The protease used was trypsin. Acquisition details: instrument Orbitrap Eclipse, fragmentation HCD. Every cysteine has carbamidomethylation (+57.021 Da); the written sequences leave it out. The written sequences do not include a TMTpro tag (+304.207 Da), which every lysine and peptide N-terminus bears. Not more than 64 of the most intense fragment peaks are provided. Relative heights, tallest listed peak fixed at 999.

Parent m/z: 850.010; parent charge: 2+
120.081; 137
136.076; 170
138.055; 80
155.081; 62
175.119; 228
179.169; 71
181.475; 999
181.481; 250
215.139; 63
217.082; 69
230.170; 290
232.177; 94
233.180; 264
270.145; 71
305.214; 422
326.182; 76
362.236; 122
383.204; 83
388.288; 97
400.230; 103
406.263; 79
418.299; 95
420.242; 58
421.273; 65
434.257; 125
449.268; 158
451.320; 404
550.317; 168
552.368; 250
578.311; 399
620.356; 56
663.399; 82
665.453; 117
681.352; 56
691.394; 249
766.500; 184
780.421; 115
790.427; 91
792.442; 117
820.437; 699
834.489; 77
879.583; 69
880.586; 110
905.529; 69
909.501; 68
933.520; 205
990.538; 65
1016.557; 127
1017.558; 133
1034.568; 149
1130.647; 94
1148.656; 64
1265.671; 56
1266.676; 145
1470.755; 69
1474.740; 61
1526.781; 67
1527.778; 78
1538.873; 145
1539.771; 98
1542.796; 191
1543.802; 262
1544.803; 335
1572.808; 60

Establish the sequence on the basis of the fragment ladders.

Neutral mass 1698.005 Da (precursor m/z 850.010, 2+).

From a start of water plus a proton (19.018), the y ions read from the C-terminal end:
y1 451.320: +432.302 = K(+304.21)
y2 552.368: +101.048 = T
y3 665.453: +113.085 = L/I
y4 766.500: +101.047 = T
y5 879.583: +113.083 = L/I
Remaining mass between the last y ion and MH+: 819.43 = residues left unassigned

Stepping through the b ions from the N-terminus, beginning from a proton (1.007):
b1 362.236: +361.229 = G with the terminal +304.21
b2 449.268: +87.032 = S
b3 578.311: +129.043 = E
b4 691.394: +113.083 = L/I
b5 820.437: +129.043 = E
b6 933.520: +113.083 = L/I
b7 1034.568: +101.048 = T
From: last b ion; to: whole peptide (MH+ - H2O); difference: 646.43 = residues left unassigned

So the match is GSELEITLTK, and its mass works out to 1698.006 Da. The steps do not tell L from I, so the letters chosen there are not shown by the ladders.

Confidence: 0.99
What each peak is: 451.32: y1 +K, 552.37: y2 +T, 665.45: y3 +L, 766.50: y4 +T, 879.58: y5 +I, 362.24: b1 +G, 449.27: b2 +S, 578.31: b3 +E, 691.39: b4 +L, 820.44: b5 +E, 933.52: b6 +I, 1034.57: b7 +T, 1016.56: b7-H2O, 421.27: a2, 550.32: a3, 663.40: a4, 792.44: a5, 905.53: a6, 305.21: tag ion, 1017.56: b7-H2O 13C